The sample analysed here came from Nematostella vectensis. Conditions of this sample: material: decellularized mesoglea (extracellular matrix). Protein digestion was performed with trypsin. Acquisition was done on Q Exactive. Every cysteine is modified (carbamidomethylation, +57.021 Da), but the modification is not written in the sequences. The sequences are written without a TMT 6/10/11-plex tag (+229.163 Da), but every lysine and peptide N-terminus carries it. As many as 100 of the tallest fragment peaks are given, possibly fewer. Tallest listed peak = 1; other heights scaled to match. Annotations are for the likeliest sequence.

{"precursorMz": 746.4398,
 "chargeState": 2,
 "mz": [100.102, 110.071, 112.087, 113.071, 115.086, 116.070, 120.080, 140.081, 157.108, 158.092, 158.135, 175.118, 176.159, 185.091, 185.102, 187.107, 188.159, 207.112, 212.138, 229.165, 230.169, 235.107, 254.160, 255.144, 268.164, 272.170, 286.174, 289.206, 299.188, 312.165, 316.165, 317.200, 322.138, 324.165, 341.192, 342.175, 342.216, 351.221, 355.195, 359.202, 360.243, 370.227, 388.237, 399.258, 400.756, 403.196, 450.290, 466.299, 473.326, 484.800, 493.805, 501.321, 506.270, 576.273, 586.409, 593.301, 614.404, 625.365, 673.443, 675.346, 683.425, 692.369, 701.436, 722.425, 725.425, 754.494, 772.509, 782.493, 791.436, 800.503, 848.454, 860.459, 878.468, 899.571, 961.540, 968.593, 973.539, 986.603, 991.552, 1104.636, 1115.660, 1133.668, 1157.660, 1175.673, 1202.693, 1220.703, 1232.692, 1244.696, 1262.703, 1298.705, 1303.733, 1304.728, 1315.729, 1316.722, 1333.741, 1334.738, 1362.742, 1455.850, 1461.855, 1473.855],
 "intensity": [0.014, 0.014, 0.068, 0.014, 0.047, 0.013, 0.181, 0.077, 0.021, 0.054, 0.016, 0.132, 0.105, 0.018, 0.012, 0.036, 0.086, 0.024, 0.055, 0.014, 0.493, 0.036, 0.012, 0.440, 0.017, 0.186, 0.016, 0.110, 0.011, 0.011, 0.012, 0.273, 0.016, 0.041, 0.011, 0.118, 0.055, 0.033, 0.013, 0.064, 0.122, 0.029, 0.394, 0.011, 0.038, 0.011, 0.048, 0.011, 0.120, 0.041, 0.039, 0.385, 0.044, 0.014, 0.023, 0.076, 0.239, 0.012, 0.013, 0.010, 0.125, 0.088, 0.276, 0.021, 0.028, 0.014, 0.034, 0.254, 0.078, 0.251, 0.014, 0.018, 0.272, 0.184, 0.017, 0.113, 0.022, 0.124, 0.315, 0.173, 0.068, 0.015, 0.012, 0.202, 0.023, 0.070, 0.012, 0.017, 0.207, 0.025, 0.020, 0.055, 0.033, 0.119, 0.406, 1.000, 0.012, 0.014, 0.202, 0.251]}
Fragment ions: y1+ 175.118, y2+ 272.170, y3+ 359.202, y4+ 506.270, y5+ 593.301, y6+ 692.369, y7+ 791.436, y8+ 878.468, y9+ 991.552, y10+ 1104.636, y11+ 1175.673, b1+ 317.200, b2+ 388.237, b3+ 501.321, b4+ 614.404, b5+ 701.436, b6+ 800.503, b7+ 899.571, b8+ 986.603, b9+ 1133.668, b10+ 1220.703, y1-H2O+ 157.108, y1-NH3+ 158.092, y2-H2O+ 254.160, y2-NH3+ 255.144, y3-H2O+ 341.192, y3-NH3+ 342.175, y5-NH3+ 576.273, y6-NH3+ 675.346, y8-H2O+ 860.459, y9-H2O+ 973.539, y11-H2O+ 1157.660, b2-H2O+ 370.227, b5-H2O+ 683.425, b6-H2O+ 782.493, b8-H2O+ 968.593, b9-H2O+ 1115.660, b10-H2O+ 1202.693, a1+ 289.206, a2+ 360.243, a3+ 473.326, a4+ 586.409, a5+ 673.443, a6+ 772.509, int. SP 185.091, int. SV 187.107, int. SF-CO 207.112, int. SF 235.107, int. SVV-H2O 268.164, int. SVV 286.174, int. SFS 322.138, int. LSVV 399.258, R-NH3 immonium 112.087, F immonium 120.080, whole tag 230.169
Proposed peptide: SAILSVVSFSPR (near certain, 99%)
Modifications: only the fixed ones | Precursor mass error: -0.6 ppm | Explained intensity: 66% | Bonds covered: 11 of 11 | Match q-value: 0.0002 | Protein: ZP domain-containing protein (NEMVEDRAFT_v1g204835, A7S0C8) | Species: Nematostella vectensis